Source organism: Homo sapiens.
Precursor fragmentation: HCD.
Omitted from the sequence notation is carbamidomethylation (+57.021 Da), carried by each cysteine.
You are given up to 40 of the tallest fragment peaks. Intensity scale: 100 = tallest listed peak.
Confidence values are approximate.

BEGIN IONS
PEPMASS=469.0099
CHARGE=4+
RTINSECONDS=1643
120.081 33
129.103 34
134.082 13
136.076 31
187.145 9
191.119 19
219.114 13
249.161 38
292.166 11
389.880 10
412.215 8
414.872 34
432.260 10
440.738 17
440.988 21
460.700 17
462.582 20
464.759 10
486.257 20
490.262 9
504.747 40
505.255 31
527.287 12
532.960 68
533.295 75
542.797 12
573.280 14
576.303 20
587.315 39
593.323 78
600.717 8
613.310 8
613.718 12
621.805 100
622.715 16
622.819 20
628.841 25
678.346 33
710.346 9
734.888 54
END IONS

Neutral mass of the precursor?
Result 1872.010 Da; calc: (m/z − 1.00728) × 4.

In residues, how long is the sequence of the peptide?
The peptide is 15 residues long.

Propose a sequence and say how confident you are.
LYKLLPHSEYSRPNR (prob. 99%)

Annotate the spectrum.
{"imm(Y)": 136.076, "a(2)": 249.161, "internal YK": 292.166, "y(10)^3": 414.872, "y(14)^4": 440.738, "y(14)^4 13C": 440.988, "y(12)^3": 490.262, "y(8)^2": 504.747, "y(13)^3": 532.960, "y(13)^3 13C": 533.295, "y(9)^2": 573.280, "y(14)^3": 587.315, "y(10)^2": 621.805, "y(11)^2": 678.346, "y(12)^2": 734.888}